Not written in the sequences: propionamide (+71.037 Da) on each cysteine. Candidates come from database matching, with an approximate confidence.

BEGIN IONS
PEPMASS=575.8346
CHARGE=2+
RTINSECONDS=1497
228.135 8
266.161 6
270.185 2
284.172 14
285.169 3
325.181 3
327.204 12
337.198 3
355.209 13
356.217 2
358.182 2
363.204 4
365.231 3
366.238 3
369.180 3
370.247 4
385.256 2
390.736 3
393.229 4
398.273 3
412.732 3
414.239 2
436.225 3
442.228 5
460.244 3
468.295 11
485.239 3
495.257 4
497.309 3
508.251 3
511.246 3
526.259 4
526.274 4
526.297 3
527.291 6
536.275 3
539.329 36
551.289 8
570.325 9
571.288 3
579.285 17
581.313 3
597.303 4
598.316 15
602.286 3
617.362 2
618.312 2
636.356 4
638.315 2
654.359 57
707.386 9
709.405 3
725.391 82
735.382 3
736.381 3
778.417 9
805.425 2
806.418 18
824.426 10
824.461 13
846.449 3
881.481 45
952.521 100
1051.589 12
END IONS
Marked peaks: 284.172 (y(2)) | 355.209 (y(3)) | 468.295 (y(4)) | 709.405 (y(7)) | 539.329 (b(6)) | 266.161 (y(2)-H2O) | 337.198 (y(3)-H2O)
First choice: ALGSLPSGLAHK
Match confidence: 90%
PTMs: none | Theoretical neutral mass: 1149.6506 Da | Bonds covered: 5 of 11 | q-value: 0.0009 | Protein match: Zinc finger protein 648 (ZNF648, Q5T619) | Protein positions: 122-133 | Taxon: Homo sapiens

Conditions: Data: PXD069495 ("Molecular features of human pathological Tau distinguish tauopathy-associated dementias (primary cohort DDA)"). Sampled organism(s): Homo sapiens. Conditions of this sample: material: cerebral cortex; clinical group: chronic traumatic encephalopathy; extract: sarkosyl-insoluble fraction. Proteolysis: trypsin. These spectra were measured on timsTOF Pro.